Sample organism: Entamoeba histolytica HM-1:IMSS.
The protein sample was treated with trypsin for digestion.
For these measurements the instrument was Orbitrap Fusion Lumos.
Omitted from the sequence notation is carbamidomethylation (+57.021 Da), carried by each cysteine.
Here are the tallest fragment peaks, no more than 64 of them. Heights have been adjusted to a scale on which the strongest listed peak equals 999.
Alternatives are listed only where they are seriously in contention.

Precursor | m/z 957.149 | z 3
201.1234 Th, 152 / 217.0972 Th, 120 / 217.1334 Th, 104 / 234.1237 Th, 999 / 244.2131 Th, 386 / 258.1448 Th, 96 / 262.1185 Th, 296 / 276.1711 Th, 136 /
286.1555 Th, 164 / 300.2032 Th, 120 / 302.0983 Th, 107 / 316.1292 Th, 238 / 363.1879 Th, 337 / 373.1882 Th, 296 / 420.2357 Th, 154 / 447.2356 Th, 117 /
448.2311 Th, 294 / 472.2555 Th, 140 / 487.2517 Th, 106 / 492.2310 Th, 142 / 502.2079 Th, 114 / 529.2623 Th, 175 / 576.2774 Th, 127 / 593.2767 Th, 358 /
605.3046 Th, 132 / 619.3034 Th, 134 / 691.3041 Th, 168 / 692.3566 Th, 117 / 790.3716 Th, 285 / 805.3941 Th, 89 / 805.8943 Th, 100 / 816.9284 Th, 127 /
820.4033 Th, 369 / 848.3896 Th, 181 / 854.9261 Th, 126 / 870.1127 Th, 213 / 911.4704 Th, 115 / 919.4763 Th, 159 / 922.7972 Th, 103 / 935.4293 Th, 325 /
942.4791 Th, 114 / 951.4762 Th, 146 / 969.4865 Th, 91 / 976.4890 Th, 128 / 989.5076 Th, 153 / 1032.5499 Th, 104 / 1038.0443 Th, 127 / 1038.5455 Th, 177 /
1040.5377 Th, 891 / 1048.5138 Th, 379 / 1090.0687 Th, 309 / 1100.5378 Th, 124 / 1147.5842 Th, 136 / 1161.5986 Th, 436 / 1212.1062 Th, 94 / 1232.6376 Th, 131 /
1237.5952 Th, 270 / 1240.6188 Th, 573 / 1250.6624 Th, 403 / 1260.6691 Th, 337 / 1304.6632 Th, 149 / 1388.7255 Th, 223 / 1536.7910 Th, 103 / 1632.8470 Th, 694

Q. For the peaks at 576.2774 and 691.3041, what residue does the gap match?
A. The separation is 115.0267, consistent with aspartate (D) at residue mass 115.0269.

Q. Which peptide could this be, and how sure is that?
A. NFKGEDVPVGGHPFQVIIDQVTESEK
Est. probability: 0.99
Other possibilities: nothing close

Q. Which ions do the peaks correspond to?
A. 234.1237: a2, 1040.5377: y19^2, 1632.8470: y14, 1240.6188: y23^2, 1161.5986: y10, 1048.5138: y9, 820.4033: y7, 593.2767: y5, 1260.6691: y11, 363.1879: y3, 935.4293: y8, 1090.0687: y20^2, 373.1882: b3-NH3, 262.1185: b2, 448.2311: internal PVGGH, 790.3716: b7, 1237.5952: b12, 1388.7255: y12, 870.1127: y24^3, 691.3041: b6, 201.1234: internal VT, 1304.6632: y24^2, 951.4762: parent-NH3^3, 492.2310: y4, 472.2555: internal PFQV, 276.1711: internal FK, 1147.5842: y21^2, 619.3034: b12^2, 576.2774: b5, 816.9284: y14^2, 854.9261: b16^2, 1100.5378: b11, 447.2356: b4, 911.4704: b17^2, 942.4791: y17^2, 302.0983: internal GED, 805.8943: b15^2+i, 258.1448: y2-H2O, 1212.1062: y22^2, 805.3941: b15^2